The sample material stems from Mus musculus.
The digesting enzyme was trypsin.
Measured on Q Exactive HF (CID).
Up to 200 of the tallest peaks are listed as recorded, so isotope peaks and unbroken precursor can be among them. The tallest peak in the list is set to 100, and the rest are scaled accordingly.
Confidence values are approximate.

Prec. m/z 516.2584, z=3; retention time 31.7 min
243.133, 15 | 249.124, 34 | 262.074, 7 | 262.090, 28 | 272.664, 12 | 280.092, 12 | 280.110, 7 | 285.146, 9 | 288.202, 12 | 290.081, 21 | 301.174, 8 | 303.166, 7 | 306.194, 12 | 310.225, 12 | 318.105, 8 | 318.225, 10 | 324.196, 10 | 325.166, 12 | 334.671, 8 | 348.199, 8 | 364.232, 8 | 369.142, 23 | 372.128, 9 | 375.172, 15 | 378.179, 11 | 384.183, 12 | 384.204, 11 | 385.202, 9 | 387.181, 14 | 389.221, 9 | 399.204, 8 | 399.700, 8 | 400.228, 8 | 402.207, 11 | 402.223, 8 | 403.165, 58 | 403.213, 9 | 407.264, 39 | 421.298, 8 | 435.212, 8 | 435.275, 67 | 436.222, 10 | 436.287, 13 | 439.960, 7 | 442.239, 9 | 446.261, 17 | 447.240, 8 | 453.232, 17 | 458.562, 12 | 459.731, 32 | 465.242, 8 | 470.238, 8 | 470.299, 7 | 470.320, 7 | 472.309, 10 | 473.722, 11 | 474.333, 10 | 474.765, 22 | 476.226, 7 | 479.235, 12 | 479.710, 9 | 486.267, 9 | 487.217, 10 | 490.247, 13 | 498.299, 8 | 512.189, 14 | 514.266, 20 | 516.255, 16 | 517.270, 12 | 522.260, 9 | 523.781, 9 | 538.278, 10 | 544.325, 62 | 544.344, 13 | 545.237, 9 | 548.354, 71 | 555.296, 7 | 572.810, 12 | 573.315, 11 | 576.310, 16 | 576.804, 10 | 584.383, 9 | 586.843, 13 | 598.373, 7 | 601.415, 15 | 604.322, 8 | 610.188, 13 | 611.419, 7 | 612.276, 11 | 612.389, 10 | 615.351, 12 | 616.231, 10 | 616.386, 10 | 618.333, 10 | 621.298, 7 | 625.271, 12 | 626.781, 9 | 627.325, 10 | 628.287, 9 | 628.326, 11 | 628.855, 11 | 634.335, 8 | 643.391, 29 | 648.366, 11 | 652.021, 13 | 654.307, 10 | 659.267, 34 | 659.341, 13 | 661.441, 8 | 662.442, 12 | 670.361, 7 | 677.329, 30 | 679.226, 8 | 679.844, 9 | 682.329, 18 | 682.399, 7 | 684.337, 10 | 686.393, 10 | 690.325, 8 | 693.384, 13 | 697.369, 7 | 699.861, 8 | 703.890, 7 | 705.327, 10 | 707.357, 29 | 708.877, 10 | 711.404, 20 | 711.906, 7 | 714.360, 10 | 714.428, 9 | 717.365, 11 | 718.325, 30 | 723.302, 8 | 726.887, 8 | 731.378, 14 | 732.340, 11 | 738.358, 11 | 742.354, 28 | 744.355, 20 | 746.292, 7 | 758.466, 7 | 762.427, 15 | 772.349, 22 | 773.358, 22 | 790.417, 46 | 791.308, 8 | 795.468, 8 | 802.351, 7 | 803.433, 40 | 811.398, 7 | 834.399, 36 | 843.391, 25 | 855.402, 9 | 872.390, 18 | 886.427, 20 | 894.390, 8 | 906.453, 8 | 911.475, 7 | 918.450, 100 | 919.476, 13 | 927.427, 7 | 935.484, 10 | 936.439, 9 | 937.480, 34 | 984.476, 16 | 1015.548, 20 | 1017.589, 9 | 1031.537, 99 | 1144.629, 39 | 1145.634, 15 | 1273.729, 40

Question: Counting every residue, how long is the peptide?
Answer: Residue count: 12.

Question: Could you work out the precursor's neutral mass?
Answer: Take the m/z, subtract 1.00728, multiply what remains by 3, and you get 1545.753 Da.

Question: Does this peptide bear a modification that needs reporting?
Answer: Yes: carbamidomethylation on C2 and carbamidomethylation on C7.

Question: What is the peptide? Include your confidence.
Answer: LC(cam)ELIDC(cam)VHFLK [near certain]

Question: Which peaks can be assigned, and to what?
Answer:
272.664 → y4 2+
375.172 → a3
384.204 → int VHF
402.223 → y6 2+
403.165 → b3
407.264 → y3
459.731 → y7 2+
512.189 → int DC(cam)VH
544.325 → y4
572.810 → y9 2+
573.315 → y9 2+ 13C
628.326 → y10-H2O 2+
643.391 → y5
744.355 → b6
803.433 → y6
918.450 → y7
1031.537 → y8
1144.629 → y9
1145.634 → y9 13C

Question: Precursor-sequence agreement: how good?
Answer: Error in ppm: -9.7 (calculated m/z 516.2634).

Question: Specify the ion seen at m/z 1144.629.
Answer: The signal at m/z 1144.629 corresponds to y9, namely the last 9 residues (LIDCVHFLK), charge 1+.